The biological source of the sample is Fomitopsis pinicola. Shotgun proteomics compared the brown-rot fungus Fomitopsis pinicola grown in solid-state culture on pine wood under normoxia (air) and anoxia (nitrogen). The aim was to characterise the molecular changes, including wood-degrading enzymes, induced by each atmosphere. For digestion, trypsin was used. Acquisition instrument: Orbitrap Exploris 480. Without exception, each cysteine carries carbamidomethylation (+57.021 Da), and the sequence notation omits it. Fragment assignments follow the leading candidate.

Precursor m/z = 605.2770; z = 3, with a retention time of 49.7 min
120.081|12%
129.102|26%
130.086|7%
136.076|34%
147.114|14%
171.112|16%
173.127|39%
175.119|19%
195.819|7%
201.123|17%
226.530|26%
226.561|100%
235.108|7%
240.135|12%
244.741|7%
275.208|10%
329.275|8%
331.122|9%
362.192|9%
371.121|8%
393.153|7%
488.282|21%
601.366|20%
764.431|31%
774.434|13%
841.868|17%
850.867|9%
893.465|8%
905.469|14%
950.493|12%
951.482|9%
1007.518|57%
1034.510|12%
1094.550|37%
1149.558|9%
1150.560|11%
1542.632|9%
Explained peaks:
| m/z | ion |
|---|---|
| 147.11 | y1 |
| 275.21 | y2 |
| 774.43 | y6 |
| 905.47 | y7 |
| 1034.51 | y8 |
| 1149.56 | y9 |
| 850.87 | y14²⁺ |
| 171.11 | b2 |
| 129.10 | y1-H2O |
| 130.09 | y1-NH3 |
| 841.87 | y14-H2O²⁺ |
| 136.08 | imm. Y |
| 1150.56 | y9 iso1 |
Matches:
1. IGTDDYDEMEEQLKK - 99%
Precursor error: +0.2 ppm; Intensity explained: 28%; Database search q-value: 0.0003; From protein: RNA helicase (FOMPIDRAFT_1029640, S8E9E5); Neutral mass: 1812.809 Da; Order taken from the database: T3-Y6, E10-L13
Probably co-isolated: LSGGEYIALER/2 at m/z 604.32, with y1 175.12, b2 201.12, y4 488.28, y5 601.37, y6 764.43, y7 893.47, y8 950.49, y9 1007.52, y10 1094.55